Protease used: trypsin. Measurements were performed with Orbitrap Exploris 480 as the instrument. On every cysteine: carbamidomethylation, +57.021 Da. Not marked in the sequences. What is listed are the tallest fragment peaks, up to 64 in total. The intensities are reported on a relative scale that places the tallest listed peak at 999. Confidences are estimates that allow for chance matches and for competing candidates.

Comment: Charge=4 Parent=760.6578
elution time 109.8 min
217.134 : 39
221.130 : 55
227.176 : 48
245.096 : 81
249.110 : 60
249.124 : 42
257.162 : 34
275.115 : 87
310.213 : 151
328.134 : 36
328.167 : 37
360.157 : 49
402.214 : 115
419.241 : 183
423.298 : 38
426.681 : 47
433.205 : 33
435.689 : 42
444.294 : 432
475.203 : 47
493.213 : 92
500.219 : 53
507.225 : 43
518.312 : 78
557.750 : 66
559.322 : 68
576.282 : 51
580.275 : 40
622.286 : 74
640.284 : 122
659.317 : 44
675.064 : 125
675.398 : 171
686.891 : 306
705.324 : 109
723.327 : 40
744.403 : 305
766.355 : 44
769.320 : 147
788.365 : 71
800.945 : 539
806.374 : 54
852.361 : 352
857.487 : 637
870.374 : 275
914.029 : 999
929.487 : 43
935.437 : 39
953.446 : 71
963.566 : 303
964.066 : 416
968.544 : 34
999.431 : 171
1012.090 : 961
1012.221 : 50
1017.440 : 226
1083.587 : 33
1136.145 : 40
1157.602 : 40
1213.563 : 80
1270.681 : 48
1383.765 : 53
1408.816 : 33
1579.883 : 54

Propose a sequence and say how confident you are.
M(+15.99)PTFFETFPVLLLDKDGIVRADVPFR
Reliability: 98%
Not ruled out: nothing close

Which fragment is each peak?
y(3)+ 419.241
y(4)+ 518.312
y(12)++ 686.891
y(13)++ 744.403
y(14)++ 800.945
y(15)++ 857.487
y(16)++ 914.029
y(17)++ 963.566
y(18)++ 1012.090
y(18)+++ 675.064
y(20)++ 1136.145
b(2)+ 245.096
b(4)+ 493.213
b(5)+ 640.284
b(6)+ 769.320
b(7)+ 870.374
b(8)+ 1017.440
b(10)+ 1213.563
y(3)-NH3+ 402.214
b(3)-H2O+ 328.134
b(4)-H2O+ 475.203
b(5)-CH4SO+ 576.282
b(6)-CH4SO+ 705.324
b(7)-CH4SO+ 806.374
b(7)-H2O+ 852.361
b(8)-CH4SO+ 953.446
b(8)-H2O+ 999.431
internal-TF-CO 221.130
internal-LL 227.176
internal-TF 249.124
internal-PVL 310.213
internal-PVLL 423.298
internal-PTFFE 622.286
y(18)+++ isotope 675.398
y(17)++ isotope 964.066

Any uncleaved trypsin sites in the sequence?
The missed-cleavage count is 2, with no cut after K15 and R20.